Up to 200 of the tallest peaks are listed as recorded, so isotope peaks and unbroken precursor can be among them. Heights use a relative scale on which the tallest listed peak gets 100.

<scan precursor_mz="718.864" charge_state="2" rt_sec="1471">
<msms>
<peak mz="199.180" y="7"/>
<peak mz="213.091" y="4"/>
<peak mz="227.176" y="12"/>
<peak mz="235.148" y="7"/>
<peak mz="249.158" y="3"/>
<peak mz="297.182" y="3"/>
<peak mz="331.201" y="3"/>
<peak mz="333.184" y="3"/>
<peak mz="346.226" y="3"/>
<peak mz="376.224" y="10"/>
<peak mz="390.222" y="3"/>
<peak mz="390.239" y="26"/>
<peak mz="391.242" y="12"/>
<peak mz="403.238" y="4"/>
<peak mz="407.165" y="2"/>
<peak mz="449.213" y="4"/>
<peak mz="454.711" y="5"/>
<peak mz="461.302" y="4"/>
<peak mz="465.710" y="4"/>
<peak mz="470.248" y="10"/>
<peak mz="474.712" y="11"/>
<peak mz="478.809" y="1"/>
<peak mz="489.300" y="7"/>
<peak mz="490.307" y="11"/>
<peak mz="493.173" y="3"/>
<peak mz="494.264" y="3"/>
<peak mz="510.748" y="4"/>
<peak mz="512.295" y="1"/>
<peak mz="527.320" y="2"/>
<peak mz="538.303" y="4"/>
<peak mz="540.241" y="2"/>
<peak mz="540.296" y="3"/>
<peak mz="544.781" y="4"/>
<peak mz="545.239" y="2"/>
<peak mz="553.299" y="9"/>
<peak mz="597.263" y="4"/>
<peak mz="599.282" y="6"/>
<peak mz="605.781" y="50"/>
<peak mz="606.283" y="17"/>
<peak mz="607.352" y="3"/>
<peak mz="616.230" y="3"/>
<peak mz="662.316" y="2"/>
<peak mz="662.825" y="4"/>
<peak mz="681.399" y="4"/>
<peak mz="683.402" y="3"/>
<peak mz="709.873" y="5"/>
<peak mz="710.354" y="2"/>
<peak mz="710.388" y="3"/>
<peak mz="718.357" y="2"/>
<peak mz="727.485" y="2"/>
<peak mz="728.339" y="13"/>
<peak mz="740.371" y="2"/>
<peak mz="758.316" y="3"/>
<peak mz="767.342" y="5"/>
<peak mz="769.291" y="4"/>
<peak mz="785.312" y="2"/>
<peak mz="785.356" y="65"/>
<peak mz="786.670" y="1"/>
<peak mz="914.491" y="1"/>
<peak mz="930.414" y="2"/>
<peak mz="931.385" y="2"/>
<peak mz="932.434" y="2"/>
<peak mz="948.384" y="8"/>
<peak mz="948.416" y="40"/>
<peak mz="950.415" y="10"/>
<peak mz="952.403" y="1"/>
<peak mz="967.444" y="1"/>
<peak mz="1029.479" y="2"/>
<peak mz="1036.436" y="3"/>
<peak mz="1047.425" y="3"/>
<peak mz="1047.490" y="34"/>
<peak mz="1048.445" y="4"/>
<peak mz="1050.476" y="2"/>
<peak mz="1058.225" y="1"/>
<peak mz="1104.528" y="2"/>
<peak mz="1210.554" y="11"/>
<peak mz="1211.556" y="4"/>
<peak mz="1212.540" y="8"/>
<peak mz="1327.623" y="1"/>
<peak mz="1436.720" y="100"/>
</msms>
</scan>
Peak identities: 199.180 -> a2; 227.176 -> b2; 333.184 -> y3; 376.224 -> internal LYV; 390.239 -> b3; 391.242 -> b3 13C; 465.710 -> y8-H2O^2; 470.248 -> y4; 474.712 -> y8^2; 489.300 -> b4; 597.263 -> y10-NH3^2; 599.282 -> y5; 605.781 -> y10^2; 606.283 -> y10^2 13C; 662.316 -> y11^2; 710.354 -> p-NH3^2; 728.339 -> y6; 767.342 -> y7-H2O; 785.356 -> y7; 930.414 -> y8-H2O; 931.385 -> y8-NH3; 948.416 -> y8; 1029.479 -> y9-H2O; 1047.490 -> y9; 1104.528 -> b9; 1210.554 -> y10; 1211.556 -> y10 13C; 1436.720 -> p
What it could be:
1) ILYVYGEEHASR - very high, 99%
Molecular formula: C65H97N17O20
Intensity explained: 72%
Bond coverage: 9 of 11
Measured neutral mass: 1435.713 Da
Stretches of unproven order: A10-R12

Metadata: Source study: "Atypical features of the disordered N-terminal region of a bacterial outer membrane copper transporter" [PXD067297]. The sample was obtained from Caulobacter vibrioides NA1000. Sample details: strain: NA1000; medium: PYE. The digesting enzyme was trypsin. These spectra were measured on timsTOF Pro.